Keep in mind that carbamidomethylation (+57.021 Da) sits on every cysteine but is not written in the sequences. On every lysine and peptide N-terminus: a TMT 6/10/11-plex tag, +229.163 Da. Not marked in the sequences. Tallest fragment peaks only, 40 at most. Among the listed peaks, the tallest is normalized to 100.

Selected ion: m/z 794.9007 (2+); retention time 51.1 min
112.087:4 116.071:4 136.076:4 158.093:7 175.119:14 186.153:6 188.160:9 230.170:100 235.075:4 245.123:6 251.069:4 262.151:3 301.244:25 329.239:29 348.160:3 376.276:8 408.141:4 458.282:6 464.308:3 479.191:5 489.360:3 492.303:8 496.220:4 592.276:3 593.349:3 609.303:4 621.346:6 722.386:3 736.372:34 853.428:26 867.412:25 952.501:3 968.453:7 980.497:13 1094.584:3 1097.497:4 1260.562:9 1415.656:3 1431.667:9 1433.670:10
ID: VYEDMILAM(+31.99)SR
Confidence: fairly high, 85%
PTMs: dioxidation on M9; Backbone bonds with an ion: 9 of 10; Protein: Myomesin 2 (Myom2, Q14BI5); Location: 1219-1229; Measured neutral mass: 1587.787 Da; Stretches of unproven order: A8-M9
Labelled peaks:
mz,ion
230.170,intact tag
736.372,b4
329.239,b1
853.428,y7
301.244,a1
867.412,b5
175.119,y1
980.497,b6
1260.562,y10
492.303,b2
158.093,y1-17
968.453,y8
621.346,b3
245.123,y2-17
479.191,y4-17
408.141,int YED
609.303,y5
251.069,int M(+31.99)S
136.076,imm(Y)
1097.497,y9
235.075,int AM(+31.99)
112.087,imm(R-17)
496.220,y4
592.276,y5-17
348.160,int LAM(+31.99)
593.349,a3
464.308,a2
262.151,y2
722.386,y6
952.501,a6

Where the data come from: The sample material stems from Mus musculus. Recorded for this sample: strain: C57BL/6 background; material: tibialis anterior muscle; health: mixed: healthy and Duchenne muscular dystrophy models; time: 80 weeks of age; multiplexed genotypes: wild type, mdx, mdx52 (3 mice each); fraction: IEF fraction 37. Proteins were subjected to digestion with trypsin. MS2 spectra: HCD, acquired on Q Exactive.